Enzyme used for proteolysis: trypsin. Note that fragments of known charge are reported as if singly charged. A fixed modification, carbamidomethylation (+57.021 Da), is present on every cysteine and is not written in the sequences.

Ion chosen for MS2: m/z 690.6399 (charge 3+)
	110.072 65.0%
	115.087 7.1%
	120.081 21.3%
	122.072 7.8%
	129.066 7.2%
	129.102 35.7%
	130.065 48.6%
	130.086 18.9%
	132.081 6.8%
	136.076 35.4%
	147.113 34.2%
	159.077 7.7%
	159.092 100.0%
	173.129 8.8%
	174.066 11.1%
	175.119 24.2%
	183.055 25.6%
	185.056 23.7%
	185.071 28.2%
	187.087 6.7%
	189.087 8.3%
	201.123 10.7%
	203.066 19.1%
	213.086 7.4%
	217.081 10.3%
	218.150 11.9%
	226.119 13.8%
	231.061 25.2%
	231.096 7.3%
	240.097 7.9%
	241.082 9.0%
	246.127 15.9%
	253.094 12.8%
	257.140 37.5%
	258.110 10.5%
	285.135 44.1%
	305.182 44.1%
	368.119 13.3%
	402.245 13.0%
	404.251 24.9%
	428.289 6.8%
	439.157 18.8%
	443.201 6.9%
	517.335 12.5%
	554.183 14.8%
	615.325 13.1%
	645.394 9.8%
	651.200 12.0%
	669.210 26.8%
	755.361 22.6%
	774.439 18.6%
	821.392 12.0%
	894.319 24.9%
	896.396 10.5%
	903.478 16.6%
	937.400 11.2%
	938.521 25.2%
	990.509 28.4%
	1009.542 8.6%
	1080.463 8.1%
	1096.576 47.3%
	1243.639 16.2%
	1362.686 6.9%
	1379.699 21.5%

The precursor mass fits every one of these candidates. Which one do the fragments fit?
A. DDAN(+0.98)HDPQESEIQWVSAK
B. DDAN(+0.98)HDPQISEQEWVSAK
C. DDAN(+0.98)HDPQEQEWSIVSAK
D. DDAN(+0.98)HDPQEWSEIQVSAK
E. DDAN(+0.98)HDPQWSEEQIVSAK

E fits best.

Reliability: highly likely, 95%
Fragment assignments: 110.07 immonium H; 129.10 y1-H2O; 130.09 y1-NH3; 147.11 y1; 159.08 SA internal; 159.09 immonium W; 189.09 SE-CO internal; 201.12 y2-NH3; 203.07 a2; 213.09 DP internal; 217.08 SE internal; 218.15 y2; 226.12 PQ internal; 231.06 b2; 240.10 EQ-H2O internal; 253.09 N(+0.98)H internal; 258.11 EQ internal; 305.18 y3; 368.12 N(+0.98)HD internal; 404.25 y4; 439.16 b8-NH3++; 517.34 y5; 554.18 b5; 645.39 y6; 651.20 b6-H2O; 669.21 b6; 774.44 y7; 894.32 b8; 903.48 y8; 990.51 y9